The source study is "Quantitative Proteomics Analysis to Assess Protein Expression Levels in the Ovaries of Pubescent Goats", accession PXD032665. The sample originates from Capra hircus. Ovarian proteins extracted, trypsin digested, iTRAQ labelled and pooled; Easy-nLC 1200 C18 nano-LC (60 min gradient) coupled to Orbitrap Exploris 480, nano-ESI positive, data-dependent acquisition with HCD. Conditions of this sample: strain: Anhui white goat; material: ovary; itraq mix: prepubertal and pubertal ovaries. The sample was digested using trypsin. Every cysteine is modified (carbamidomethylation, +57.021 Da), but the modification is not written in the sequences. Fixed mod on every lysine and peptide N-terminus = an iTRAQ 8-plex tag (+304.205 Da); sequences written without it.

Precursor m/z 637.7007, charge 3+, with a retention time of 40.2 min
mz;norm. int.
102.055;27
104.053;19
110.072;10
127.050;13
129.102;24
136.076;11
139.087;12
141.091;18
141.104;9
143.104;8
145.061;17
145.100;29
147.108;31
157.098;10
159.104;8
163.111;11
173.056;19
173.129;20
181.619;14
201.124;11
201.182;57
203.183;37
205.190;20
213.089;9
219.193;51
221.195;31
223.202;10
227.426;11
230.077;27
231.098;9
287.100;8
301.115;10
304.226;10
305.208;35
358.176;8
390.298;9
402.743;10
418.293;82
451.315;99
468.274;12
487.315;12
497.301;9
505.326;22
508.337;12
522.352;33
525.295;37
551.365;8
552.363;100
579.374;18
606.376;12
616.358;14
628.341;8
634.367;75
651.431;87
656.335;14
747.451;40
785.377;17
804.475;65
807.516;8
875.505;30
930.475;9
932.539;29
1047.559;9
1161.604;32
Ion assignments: 451.315 y1, 552.363 y2, 651.431 y3, 807.516 y5, 418.293 b1, 505.326 b2, 634.367 b3, 747.451 b4, 804.475 b5, 875.505 b6, 932.539 b7, 1047.559 b8, 1161.604 b10, 487.315 b2-H2O, 616.358 b3-H2O, 390.298 a1, 606.376 a3, 129.102 internal-GV-CO, 145.061 internal-GN[+0.9840]-CO, 157.098 internal-GV, 173.056 internal-GN[+0.9840], 173.129 internal-VT-CO, 201.124 internal-VT, 230.077 internal-GN[+0.9840]G, 301.115 internal-GAGN[+0.9840], 102.055 E immonium
Top candidate: ISELGAGN[+0.9840]GGVVTK 0.98
Modifications: deamidation on N8
Theoretical neutral mass: 1910.0934 Da
Error: -6.9 ppm
Bonds covered: 13 of 13
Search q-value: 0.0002